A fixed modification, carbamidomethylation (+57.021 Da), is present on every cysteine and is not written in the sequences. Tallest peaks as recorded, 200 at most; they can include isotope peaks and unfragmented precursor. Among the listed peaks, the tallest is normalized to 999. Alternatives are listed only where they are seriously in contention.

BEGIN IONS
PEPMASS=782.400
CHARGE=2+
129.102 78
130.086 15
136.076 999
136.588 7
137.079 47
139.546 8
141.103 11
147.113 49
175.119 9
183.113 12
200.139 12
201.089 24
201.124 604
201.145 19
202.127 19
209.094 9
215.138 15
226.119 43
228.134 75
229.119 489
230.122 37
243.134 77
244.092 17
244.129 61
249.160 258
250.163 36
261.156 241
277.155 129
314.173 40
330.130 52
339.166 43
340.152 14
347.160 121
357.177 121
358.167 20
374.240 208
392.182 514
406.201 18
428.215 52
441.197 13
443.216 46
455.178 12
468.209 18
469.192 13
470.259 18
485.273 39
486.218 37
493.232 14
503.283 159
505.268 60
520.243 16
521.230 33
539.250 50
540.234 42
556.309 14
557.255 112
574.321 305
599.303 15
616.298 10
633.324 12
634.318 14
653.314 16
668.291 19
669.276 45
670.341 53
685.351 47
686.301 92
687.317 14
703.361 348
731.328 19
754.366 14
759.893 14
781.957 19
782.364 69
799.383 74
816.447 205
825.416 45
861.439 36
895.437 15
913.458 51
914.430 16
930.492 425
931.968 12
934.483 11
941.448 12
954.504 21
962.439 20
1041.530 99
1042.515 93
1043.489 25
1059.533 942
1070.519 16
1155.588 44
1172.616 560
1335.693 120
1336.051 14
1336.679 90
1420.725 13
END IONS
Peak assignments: imm Y (136.076), y(9)+ (1059.533), a(2)+ (201.124), y(10)+ (1172.616), b(3)+ (392.182), b(2)+ (229.119), y(8)+ (930.492), y(6)+ (703.361), y(5)+ (574.321), LY-CO internal (249.160), y(2)+ (261.156), y(3)+ (374.240), y(7)+ (816.447), y(4)+ (503.283), LY internal (277.155), IEN internal (357.177), y(11)+ (1335.693), y(9)-H2O+ (1041.530), y(9)-NH3+ (1042.515), y(1)-H2O+ (129.102), IE internal (243.134), NL internal (228.134), y(2)-NH3+ (244.129), b(4)+ (505.268), EAE internal (330.130), NLEA internal (428.215), y(8)-NH3+ (913.458), y(1)+ (147.113), imm Y isotope (137.079), y(6)-H2O+ (685.351), LEAE internal (443.216), y(10)-NH3+ (1155.588), IEN-H2O internal (339.166), LEA internal (314.173), y(4)-H2O+ (485.273), b(2)+ isotope (230.122), ENLE internal (486.218), LY-CO internal isotope (250.163), b(7)+ (861.439), EA internal (201.089), a(2)+ isotope (202.127), b(6)-NH3+ (731.328), IENL internal (470.259), YIE internal (406.201), EN internal (244.092), YIEN internal (520.243), IE-CO internal (215.138), y(1)-NH3+ (130.086), y(5)-H2O+ (556.309), NL-CO internal (200.139), b(5)-H2O+ (616.298)
Peptide: DLYIENLEAEINK (prob. 0.99)
Modified residues: none
Molecular formula: C69H110N16O25
Calculated mass: 1562.7828 Da
Explained intensity: 86%
Backbone bonds with an ion: 11 of 12
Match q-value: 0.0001
Protein match: Protein lava lamp-like (LOC113508037, A0A7E5X0V2)
Location: 1483-1495
Order taken from the database: D1-L2

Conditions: Organisms in this study: Spodoptera frugiperda and Trichoplusia ni. The sample: strain: High Five; material: cells; extract: tryptic peptides, high pH reversed-phase prefractionated; method: MaxQuant Andromeda peak list, HCD FTMS. Enzyme: trypsin. Multiply charged fragments may be listed at their singly charged m/z, since the data were charge-deconvoluted.